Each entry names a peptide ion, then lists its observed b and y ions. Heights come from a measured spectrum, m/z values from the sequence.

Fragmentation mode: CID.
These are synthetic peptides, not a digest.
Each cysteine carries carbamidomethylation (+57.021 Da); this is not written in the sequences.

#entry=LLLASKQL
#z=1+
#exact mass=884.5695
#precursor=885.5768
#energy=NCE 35
m/z;Rel. Int.;Ion
340.259;0.08;b3+
388.255;0.07;y3+
411.297;0.11;b4+
475.287;0.12;y4+
498.329;0.22;b5+
546.325;0.13;y5+
626.424;0.33;b6+
659.409;0.13;y6+
754.482;1.00;b7+
772.493;0.06;y7+

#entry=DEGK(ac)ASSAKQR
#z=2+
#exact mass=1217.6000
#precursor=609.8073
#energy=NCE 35
m/z;Rel. Int.;Ion
245.077;0.14;b2+
302.098;0.04;b3+
303.178;0.15;y2+
338.690;0.07;y6++
374.209;0.02;y7++
431.272;0.12;y3+
458.722;0.03;b9++
459.262;0.08;y8++
472.204;0.13;b4+
487.773;0.92;y9++
502.310;0.06;y4+
543.241;0.42;b5+
552.294;1.00;y10++
589.342;0.30;y5+
630.273;0.02;b6+
676.374;0.68;y6+
747.411;0.81;y7+
788.342;0.02;b8+
917.516;0.04;y8+
974.538;0.06;y9+
1044.496;0.10;b10+

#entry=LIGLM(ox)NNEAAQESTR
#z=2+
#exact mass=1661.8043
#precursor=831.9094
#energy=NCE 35
m/z;Rel. Int.;Ion
276.167;0.07;y2+
284.197;0.10;b3+
363.199;0.38;y3+
397.281;0.06;b4+
492.241;0.59;y4+
544.316;0.08;b5+
620.300;0.79;y5+
633.773;0.27;y11++
658.359;0.19;b6+
690.315;0.15;y12++
691.337;1.00;y6+
718.825;0.92;y13++
762.374;0.98;y7+
772.402;0.10;b7+
775.367;0.31;y14++
891.417;0.51;y8+
901.445;0.15;b8+
972.482;0.15;b9+
1005.460;0.38;y9+
1043.519;0.16;b10+
1119.503;0.84;y10+
1171.578;0.17;b11+
1266.538;0.65;y11+
1300.620;0.18;b12+
1379.622;0.02;y12+
1387.652;0.03;b13+
1436.643;0.27;y13+
1488.700;0.03;b14+

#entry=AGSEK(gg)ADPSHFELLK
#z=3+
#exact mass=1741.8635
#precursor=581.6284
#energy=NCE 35
m/z;Rel. Int.;Ion
373.281;0.02;y3+
393.729;0.12;y6++
437.245;0.03;y7++
485.771;1.00;y8++
502.324;0.02;y4+
543.285;0.05;y9++
547.747;0.02;b10++
587.278;0.02;b5+
649.392;0.06;y5+
658.315;0.02;b6+
685.802;0.02;b12++
699.872;0.15;y11++
742.344;0.04;b13++
764.394;0.08;y12++
773.342;0.31;b7+
786.451;0.04;y6+
798.886;0.04;b14++
807.910;0.11;y13++
836.420;0.05;y14++
873.483;0.02;y7+
970.536;0.03;y8+

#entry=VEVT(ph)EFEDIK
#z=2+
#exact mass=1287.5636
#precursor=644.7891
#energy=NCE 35
m/z;Rel. Int.;Ion
229.118;0.26;b2+
260.197;0.30;y2+
326.171;0.04;y5++
328.187;0.11;b3+
375.224;0.25;y3+
481.199;0.19;y7++
504.266;0.32;y4+
509.201;0.06;b4+
530.734;0.28;y8++
595.255;1.00;y9++
638.243;0.06;b5+
651.335;0.21;y5+
780.377;0.13;y6+
785.312;0.06;b6+
914.354;0.09;b7+
961.391;0.29;y7+
1029.381;0.32;b8+
1060.460;0.40;y8+
1142.465;0.20;b9+
1189.502;0.02;y9+

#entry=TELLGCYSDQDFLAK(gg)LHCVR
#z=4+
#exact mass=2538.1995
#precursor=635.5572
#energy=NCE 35
m/z;Rel. Int.;Ion
231.098;0.09;b2+
344.182;0.08;b3+
457.266;0.03;b4+
458.243;0.01;y10+++
463.753;0.02;y6++
499.272;0.05;y7++
500.930;0.02;y11+++
539.272;0.02;y12+++
555.814;0.06;y8++
568.283;0.04;y13+++
571.277;0.03;y4+
622.637;0.03;y14+++
629.348;0.03;y9++
674.318;0.03;b6+
675.980;0.08;y15+++
686.861;0.04;y10++
694.988;0.46;y16+++
732.682;0.40;y17+++
750.891;0.04;y11++
770.377;1.00;y18+++
789.037;0.01;b19+++
808.404;0.05;y12++
813.391;0.02;y19+++
837.381;0.02;b7+
851.920;0.07;y13++
933.452;0.12;y14++
1041.978;0.08;y16++

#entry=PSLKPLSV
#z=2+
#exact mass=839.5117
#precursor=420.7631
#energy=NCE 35
m/z;Rel. Int.;Ion
185.092;0.33;b2+
205.118;0.34;y2+
262.166;0.01;b5++
298.176;0.15;b3+
318.202;0.02;y3+
318.708;0.14;b6++
328.721;0.03;y6++
362.224;0.36;b7++
372.237;0.06;y7++
415.255;0.15;y4+
426.271;0.09;b4+
523.324;0.04;b5+
543.350;0.36;y5+
636.408;0.58;b6+
656.434;1.00;y6+
723.440;0.41;b7+
743.466;0.91;y7+

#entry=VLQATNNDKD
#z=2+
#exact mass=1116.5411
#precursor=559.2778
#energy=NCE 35
m/z;Rel. Int.;Ion
213.160;0.27;b2+
262.140;0.05;y2+
341.218;0.46;b3+
377.167;0.09;y3+
412.255;0.23;b4+
453.202;0.85;y8++
491.210;0.08;y4+
492.759;0.19;b9++
509.744;0.20;y9++
513.303;0.18;b5+
605.253;0.23;y5+
627.346;0.08;b6+
706.300;0.50;y6+
741.389;0.07;b7+
777.337;1.00;y7+
856.416;0.21;b8+
905.396;0.88;y8+
984.511;0.03;b9+
1018.480;0.04;y9+

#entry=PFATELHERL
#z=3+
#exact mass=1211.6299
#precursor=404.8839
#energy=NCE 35
m/z;Rel. Int.;Ion
132.102;0.02;y1+
245.128;0.14;b2+
277.656;0.24;y4++
288.203;0.05;y2+
316.166;0.07;b3+
334.198;0.46;y5++
398.703;0.08;b7++
417.246;0.24;y3+
449.243;0.25;y7++
463.224;0.04;b8++
484.762;1.00;y8++
541.275;0.18;b9++
546.256;0.13;b5+
554.305;0.24;y4+
558.296;0.86;y9++
659.340;0.04;b6+
667.389;0.07;y5+
796.431;0.04;y6+
897.479;0.02;y7+